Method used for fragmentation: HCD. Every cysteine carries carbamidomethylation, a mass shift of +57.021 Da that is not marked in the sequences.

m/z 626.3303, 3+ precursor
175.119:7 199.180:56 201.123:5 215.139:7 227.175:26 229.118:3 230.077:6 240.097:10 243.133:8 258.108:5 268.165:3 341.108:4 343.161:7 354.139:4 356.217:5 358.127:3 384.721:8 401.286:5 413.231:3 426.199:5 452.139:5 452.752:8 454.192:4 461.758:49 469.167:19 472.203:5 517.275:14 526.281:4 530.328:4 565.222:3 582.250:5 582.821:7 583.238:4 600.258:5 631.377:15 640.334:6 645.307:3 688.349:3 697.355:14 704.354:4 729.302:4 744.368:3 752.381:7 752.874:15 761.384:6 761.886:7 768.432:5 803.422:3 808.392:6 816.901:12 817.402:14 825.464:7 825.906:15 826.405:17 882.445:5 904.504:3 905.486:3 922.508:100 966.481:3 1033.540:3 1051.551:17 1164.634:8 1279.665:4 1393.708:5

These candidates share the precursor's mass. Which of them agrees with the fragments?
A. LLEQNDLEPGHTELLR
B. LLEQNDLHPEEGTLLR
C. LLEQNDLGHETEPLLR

(A)

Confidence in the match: 99%
Peak identities: 175.119 y1+; 199.180 a2+; 201.123 internal DL-CO; 215.139 internal LE-CO; 227.175 b2+; 229.118 internal DL; 230.077 internal ND; 240.097 internal EQ-H2O; 243.133 internal LE; 258.108 internal EQ; 343.161 internal NDL; 356.217 b3+; 384.721 y6++; 401.286 y3+; 413.231 y7++; 452.752 y8-H2O++; 461.758 y8++; 472.203 internal NDLE; 517.275 y9-H2O++; 526.281 y9++; 530.328 y4+; 582.821 y10++; 631.377 y5+; 640.334 y11++; 688.349 y12-H2O++; 697.355 y12++; 752.381 y13-H2O++; 752.874 y13-NH3++; 761.384 y13++; 761.886 y13++ isotope; 768.432 y6+; 816.901 y14-H2O++; 817.402 y14-H2O++ isotope; 825.464 y7+; 825.906 y14++; 826.405 y14++ isotope; 882.445 y15++; 904.504 y8-H2O+; 905.486 y8-NH3+; 922.508 y8+; 1033.540 y9-H2O+; 1051.551 y9+; 1164.634 y10+; 1279.665 y11+; 1393.708 y12+